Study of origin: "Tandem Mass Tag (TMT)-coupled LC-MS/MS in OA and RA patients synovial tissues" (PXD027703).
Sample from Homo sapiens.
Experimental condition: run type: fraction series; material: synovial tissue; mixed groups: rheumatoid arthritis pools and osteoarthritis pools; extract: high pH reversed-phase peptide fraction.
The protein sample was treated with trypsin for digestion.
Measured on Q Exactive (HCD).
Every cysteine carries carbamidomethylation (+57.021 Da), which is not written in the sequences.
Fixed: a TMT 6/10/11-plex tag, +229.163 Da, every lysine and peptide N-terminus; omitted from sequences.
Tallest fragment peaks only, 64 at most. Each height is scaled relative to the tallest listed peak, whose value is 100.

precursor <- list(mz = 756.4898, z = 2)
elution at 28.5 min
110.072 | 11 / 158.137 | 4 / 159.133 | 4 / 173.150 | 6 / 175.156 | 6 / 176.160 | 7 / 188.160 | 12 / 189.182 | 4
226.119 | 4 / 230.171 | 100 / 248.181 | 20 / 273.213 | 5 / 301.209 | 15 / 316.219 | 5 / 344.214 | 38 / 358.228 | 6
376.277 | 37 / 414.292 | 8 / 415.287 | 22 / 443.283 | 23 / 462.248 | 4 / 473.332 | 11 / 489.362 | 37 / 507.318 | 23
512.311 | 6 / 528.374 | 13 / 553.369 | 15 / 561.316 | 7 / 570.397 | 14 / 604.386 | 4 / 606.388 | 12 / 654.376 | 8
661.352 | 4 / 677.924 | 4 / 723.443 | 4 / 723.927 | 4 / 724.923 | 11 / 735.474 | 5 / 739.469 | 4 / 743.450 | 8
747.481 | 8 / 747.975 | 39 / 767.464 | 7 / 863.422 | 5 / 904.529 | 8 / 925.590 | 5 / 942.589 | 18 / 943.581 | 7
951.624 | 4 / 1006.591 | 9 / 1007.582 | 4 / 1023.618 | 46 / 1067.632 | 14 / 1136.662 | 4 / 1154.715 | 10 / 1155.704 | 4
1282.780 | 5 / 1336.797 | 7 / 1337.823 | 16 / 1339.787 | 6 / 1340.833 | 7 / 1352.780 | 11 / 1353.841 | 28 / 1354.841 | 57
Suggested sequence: AIRPQIDLK - strong, 95%
Mods: only the fixed ones; Chemical formula: C63[13C]8H124N16[15N]2O17; Precursor mass error: +3.3 ppm; Share of listed intensity explained: 43%; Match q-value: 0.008; Taxon: Homo sapiens; Observed mass: 1510.965 Da; Residues whose order the peaks leave open: P4-I6
Peak assignments: 230.17 cleaved tag; 273.21 a1; 301.21 b1; 376.28 y1; 414.29 b2; 489.36 y2; 512.31 b7²⁺; 553.37 b3-NH3; 570.40 b3; 604.39 y3; 606.39 y8²⁺; 747.48 p-H2O²⁺; 747.98 p-NH3²⁺; 942.59 y6; 1006.59 b7-NH3; 1023.62 b7